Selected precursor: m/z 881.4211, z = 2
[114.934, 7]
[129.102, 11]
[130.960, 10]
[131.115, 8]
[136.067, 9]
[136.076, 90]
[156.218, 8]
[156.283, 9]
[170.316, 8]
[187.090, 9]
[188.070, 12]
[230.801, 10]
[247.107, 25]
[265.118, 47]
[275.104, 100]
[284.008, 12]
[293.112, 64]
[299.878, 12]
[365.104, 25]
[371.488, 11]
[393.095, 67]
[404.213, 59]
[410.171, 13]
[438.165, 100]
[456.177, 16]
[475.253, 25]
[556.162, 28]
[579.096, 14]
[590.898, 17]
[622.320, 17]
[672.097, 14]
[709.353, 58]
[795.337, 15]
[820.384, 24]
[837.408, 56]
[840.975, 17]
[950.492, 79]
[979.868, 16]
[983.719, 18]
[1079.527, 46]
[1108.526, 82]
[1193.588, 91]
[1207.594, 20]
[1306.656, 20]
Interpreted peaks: 404.213: y4+, 475.253: y5+ +A, 622.320: y6+ +F, 709.353: y7+ +S, 837.408: y8+ +Q, 950.492: y9+ +I, 1079.527: y10+ +E, 1193.588: y11+ +N, 1306.656: y12+ +L, 293.112: b2+ +[Acetyl]-SY, 456.177: b3+ +Y, 129.102: y1-H2O+, 820.384: y8-NH3+, 275.104: b2-H2O+, 438.165: b3-H2O+, 265.118: a2+, 136.076: Y immonium
Peptide call: [Acetyl]-SYYLNEIQSFAGAEK
Posterior probability: 0.99
Modifications: acetylation on the N-terminus
Molecular formula: C80H116N18O27
Precursor mass error: +1.1 ppm
Explained intensity: 64%
Source protein: Speriolin-like protein (SPATC1L, Q9H0A9)
Position in protein: 177-191
Measured neutral mass: 1760.828 Da
Residues the ladder does not order: S1-Y2, G12-K15

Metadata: Sample from Homo sapiens. For digestion, trypsin was used. The technique used to fragment the peptides was HCD.